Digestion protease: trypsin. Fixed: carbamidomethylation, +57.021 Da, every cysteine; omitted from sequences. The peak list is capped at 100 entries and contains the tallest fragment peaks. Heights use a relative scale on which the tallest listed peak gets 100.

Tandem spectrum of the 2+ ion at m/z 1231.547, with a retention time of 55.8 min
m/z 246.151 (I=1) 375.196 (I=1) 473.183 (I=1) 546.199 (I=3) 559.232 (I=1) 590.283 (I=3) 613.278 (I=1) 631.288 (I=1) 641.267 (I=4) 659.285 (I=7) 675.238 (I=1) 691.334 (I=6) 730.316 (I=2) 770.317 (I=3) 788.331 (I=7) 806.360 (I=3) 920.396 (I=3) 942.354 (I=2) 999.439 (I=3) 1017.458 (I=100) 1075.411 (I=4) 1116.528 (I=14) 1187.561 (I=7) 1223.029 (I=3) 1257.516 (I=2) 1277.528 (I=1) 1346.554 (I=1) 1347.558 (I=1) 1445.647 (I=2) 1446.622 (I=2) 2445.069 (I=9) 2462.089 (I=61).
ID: DSLDDLEDGDSIAVPNDTTNEAR (confidence 99%)
Chemical formula: C98H156N28O46 | Intensity explained: 70% | Precursor neutral mass: 2461.079 Da | Order not fixed by the main ion series: D1-D5, D8-D10, S11-I12, T19-N20, A22-R23
Fragment annotation: 246.151 -> y2, 375.196 -> y3, 590.283 -> y5, 691.334 -> y6, 806.360 -> y7, 920.396 -> y8, 1017.458 -> y9, 1116.528 -> y10, 1187.561 -> y11, 546.199 -> b5, 659.285 -> b6, 788.331 -> b7, 1075.411 -> b10, 1346.554 -> b13, 1445.647 -> b14, 999.439 -> y9-H2O, 641.267 -> b6-H2O, 770.317 -> b7-H2O, 942.354 -> b9-H2O, 1257.516 -> b12-H2O, 631.288 -> a6, 1223.029 -> prec-NH3²⁺, 473.183 -> int. DDLE, 1347.558 -> b13 isotope